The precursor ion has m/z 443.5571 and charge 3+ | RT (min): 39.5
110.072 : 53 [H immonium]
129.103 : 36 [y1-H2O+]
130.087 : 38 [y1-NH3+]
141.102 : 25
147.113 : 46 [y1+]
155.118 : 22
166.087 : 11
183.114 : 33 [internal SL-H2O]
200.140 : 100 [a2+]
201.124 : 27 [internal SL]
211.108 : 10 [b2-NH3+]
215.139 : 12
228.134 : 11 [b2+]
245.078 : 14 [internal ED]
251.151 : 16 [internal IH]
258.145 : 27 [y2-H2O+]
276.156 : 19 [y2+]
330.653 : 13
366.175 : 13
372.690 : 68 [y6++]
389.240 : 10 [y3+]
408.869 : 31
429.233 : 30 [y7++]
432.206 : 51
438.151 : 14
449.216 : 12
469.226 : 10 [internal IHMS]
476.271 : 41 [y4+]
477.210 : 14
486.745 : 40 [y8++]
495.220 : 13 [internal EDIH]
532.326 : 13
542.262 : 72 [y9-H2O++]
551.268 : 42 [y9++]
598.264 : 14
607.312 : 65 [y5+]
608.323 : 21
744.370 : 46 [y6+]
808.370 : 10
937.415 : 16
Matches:
- NLEDIHMSLEK - very high, 99%
Theoretical neutral mass: 1327.6442 Da
Error: +4.0 ppm
Intensity explained: 75%
Bond coverage: 9 of 10
From protein: Tektin-4 (TEKT4, Q8WW24)
Taxon: Homo sapiens
Neutral mass: 1327.649 Da

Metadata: Organism of origin: Homo sapiens. The proteins had been digested by trypsin. Acquired with HCD fragmentation.